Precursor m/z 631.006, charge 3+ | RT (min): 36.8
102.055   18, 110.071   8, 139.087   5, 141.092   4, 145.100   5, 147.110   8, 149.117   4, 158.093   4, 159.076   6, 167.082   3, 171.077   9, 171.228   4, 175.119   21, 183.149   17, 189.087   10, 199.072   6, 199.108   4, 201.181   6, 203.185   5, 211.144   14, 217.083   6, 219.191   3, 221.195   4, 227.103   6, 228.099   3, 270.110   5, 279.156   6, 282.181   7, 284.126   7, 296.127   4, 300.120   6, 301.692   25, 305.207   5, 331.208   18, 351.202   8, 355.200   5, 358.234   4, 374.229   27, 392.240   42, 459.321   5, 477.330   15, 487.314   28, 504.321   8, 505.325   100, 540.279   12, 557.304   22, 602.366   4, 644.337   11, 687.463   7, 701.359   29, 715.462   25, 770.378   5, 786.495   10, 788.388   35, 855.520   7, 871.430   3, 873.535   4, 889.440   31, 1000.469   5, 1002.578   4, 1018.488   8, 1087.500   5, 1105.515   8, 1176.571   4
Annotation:
175.119 → y1
331.208 → y3
557.304 → y5
279.156 → y5^2
644.337 → y6
701.359 → y7
788.388 → y8
889.440 → y9
1018.488 → y10
1105.515 → y11
392.240 → b1
505.325 → b2
715.462 → b4
786.495 → b5
873.535 → b6
1002.578 → b7
158.093 → y1-NH3
540.279 → y5-NH3
770.378 → y8-H2O
871.430 → y9-H2O
1000.469 → y10-H2O
1087.500 → y11-H2O
487.314 → b2-H2O
855.520 → b6-H2O
477.330 → a2
159.076 → int. AS
171.077 → int. TS-H2O
183.149 → int. IP-CO
189.087 → int. TS
199.072 → int. SE-H2O
199.108 → int. PE-CO
211.144 → int. IP
217.083 → int. SE
227.103 → int. PE
282.181 → int. PLA
284.126 → int. PEG
102.055 → imm. E
Plausible peptides:
1. [+304.2054]-SIPLASETSGSPEGVR (prob. 99%)
Modified residues: an iTRAQ 8-plex tag on the N-terminus
Chemical formula: C73[13C]7H135N22[15N]O29
Organism: Capra hircus
Neutral mass: 1889.996 Da

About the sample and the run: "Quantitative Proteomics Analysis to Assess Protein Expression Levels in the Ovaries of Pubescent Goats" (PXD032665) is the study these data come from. The sample analysed here came from Capra hircus. The sample was digested using trypsin. Acquisition was done on Q Exactive HF.